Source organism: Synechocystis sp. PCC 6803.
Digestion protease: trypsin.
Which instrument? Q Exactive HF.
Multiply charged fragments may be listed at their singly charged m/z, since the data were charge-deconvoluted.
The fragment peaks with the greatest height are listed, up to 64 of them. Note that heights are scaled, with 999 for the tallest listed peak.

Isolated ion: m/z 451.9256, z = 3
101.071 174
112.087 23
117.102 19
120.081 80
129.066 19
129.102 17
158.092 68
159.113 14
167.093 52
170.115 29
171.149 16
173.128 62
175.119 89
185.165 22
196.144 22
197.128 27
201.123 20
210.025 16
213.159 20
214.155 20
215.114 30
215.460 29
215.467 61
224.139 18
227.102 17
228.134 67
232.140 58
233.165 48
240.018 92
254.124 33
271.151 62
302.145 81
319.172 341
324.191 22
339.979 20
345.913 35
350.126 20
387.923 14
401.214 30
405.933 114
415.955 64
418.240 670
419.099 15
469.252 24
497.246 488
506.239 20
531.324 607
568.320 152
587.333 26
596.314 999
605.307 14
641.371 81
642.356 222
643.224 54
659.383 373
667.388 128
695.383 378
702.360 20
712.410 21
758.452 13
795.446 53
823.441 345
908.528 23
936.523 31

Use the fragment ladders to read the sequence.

Neutral mass 1352.755 Da (precursor m/z 451.9256, 3+).

y ladder from the C-terminus, baseline water + proton = 19.018:
y1 175.119: +156.101 = R
y2 232.140: +57.021 = G
y3 319.172: +87.032 = S
y4 418.240: +99.068 = V
y5 531.324: +113.084 = L/I
y6 659.383: +128.059 = Q
y7 758.452: +99.069 = V
From the last y ion up to MH+: 595.31 = residues left unassigned

Take a proton (1.007) as the start and read the b series from the N-terminus:
b2 271.151: +270.144 = a gap consistent with N + R
b4 497.246: +226.095 = a gap consistent with E + P
b5 596.314: +99.068 = V
b6 695.383: +99.069 = V
b7 823.441: +128.058 = Q
b8 936.523: +113.082 = L/I

Result: (270.144 Da)(226.095 Da)VVQLVSGR, incomplete where a mass is shown. L stands for leucine or isoleucine, which have the same mass.

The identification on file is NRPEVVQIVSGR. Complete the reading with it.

NR accounts for the 270.144 gap (calc. 270.144).
PE accounts for the 226.095 gap (calc. 226.095).
The whole peptide comes to 1352.752 Da, against 1352.755 measured.

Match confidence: 99%
Ions assigned:
* 101.07 = imm. Q
* 112.09 = imm. R-NH3
* 158.09 = y1-NH3
* 175.12 = y1
* 185.17 = int IV-CO
* 213.16 = int IV
* 215.11 = y2-NH3
* 227.10 = int PE
* 228.13 = int VQ
* 232.14 = y2
* 254.12 = b2-NH3
* 271.15 = b2
* 302.15 = y3-NH3
* 319.17 = y3
* 401.21 = y4-NH3
* 418.24 = y4
* 469.25 = a4
* 497.25 = b4
* 531.32 = y5
* 568.32 = a5
* 596.31 = b5
* 641.37 = y6-H2O
* 642.36 = y6-NH3
* 659.38 = y6
* 667.39 = a6
* 695.38 = b6
* 758.45 = y7
* 795.45 = a7
* 823.44 = b7
* 908.53 = a8
* 936.52 = b8